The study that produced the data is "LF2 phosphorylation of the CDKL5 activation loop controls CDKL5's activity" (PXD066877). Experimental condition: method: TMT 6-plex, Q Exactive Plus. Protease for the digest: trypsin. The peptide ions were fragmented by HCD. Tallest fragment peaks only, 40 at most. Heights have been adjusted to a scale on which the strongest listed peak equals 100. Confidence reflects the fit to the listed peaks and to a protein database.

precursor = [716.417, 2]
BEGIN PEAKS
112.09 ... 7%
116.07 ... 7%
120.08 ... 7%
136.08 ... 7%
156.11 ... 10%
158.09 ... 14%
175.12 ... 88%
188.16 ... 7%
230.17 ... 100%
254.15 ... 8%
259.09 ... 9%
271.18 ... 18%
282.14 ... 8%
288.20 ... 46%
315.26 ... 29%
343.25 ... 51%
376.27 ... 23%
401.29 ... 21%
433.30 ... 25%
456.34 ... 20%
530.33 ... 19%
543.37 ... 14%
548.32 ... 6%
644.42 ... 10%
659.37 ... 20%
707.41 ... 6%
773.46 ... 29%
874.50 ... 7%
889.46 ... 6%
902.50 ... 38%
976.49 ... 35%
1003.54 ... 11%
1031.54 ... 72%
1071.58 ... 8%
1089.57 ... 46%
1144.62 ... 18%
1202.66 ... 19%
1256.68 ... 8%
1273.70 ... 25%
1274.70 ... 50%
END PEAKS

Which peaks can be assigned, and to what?
y1 175.12, y2 288.20, y3 401.29, y4 530.33, y5 659.37, y7 889.46, y8 976.49, y9 1089.57, b1 343.25, b2 456.34, b3 543.37, b4 644.42, b5 773.46, b6 902.50, b7 1031.54, b8 1144.62, y1-NH3 158.09, y2-NH3 271.18, a1 315.26, a6 874.50, a7 1003.54, parent-H2O²⁺ 707.41, internal EE 259.09, imm. R-NH3 112.09, intact tag 230.17

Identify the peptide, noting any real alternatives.
[+229.1629]-LLSTEEEIIR (0.99)

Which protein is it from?
Dynein-1-alpha heavy chain, flagellar inner arm I1 complex (DHC1, Q9SMH3), residues 712 to 721; the same sequence is also encoded elsewhere (other genes: 1).

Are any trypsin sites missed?
No site was missed.

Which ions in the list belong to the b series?
b1, b2, b3, b4, b5, b6, b7 and b8.